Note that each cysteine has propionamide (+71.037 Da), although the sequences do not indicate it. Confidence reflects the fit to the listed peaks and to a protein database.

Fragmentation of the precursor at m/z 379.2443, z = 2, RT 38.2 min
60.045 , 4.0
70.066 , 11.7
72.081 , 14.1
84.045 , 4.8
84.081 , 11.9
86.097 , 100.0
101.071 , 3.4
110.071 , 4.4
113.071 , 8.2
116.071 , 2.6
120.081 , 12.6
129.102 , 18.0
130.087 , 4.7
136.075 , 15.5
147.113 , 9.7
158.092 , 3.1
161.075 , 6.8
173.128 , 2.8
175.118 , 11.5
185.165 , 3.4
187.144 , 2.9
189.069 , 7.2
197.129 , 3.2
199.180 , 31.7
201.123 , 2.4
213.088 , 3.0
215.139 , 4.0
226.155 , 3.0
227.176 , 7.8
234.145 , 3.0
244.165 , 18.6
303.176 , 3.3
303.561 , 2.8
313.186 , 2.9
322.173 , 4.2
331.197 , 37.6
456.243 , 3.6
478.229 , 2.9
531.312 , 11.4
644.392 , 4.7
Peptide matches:
1. LLTVPSK (confidence 98%)
Modified residues: none | Formula: C35H64N8O10 | Calculated monoisotopic mass: 756.4745 Da | Share of listed intensity explained: 70% | Bond coverage: 5 of 6 | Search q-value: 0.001 | Protein: Ubiquitin carboxyl-terminal hydrolase 47 (USP47, A0A3Q1NK97) | Order not fixed by the main ion series: T3-V4
Assignments:
60.05  imm(S)
70.07  imm(P)
72.08  imm(V)
84.08  imm(K-NH3)
86.10  imm(L/I)
129.10  y(1)-H2O
130.09  y(1)-NH3
147.11  y(1)
173.13  internal TV-CO
187.14  internal LT-CO
197.13  internal VP
199.18  a(2)
201.12  internal TV
215.14  internal LT
227.18  b(2)
234.15  y(2)
313.19  y(3)-H2O
331.20  y(3)
531.31  y(5)
644.39  y(6)

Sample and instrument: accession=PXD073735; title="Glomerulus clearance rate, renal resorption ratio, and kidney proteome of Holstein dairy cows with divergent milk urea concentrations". Sample: Bos taurus. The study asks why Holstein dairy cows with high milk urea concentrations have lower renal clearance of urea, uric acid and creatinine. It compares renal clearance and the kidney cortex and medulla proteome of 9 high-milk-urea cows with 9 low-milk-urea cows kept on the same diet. Sample conditions: strain: German Holstein; material: kidney cortex and medulla; medium: total mixed ration, 15% crude protein. The digest was prepared with trypsin. Spectrometer: Q Exactive HF.